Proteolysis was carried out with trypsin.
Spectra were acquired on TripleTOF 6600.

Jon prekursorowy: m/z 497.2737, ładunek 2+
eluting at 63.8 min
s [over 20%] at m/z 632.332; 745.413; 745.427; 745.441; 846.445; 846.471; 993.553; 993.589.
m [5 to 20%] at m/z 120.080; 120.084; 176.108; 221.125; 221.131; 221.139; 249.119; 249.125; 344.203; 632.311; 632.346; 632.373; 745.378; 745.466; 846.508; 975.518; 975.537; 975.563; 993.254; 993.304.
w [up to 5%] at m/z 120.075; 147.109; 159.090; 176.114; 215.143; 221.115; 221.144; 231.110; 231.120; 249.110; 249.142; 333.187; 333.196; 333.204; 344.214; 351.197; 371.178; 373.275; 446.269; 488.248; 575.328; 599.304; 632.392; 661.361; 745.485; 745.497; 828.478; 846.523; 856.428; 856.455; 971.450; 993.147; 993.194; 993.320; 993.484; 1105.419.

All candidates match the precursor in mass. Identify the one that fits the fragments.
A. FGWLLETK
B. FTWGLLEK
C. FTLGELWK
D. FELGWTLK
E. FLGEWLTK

C

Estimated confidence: almost certain
Fragment ions: 120.080: imm F, 159.090: imm W, 221.131: a2, 231.110: b2-H2O, 249.125: b2, 333.196: y2, 344.203: b3-H2O, 446.269: y3, 575.328: y4, 632.346: y5, 661.361: b6, 745.427: y6, 828.478: y7-H2O, 846.471: y7, 993.553: p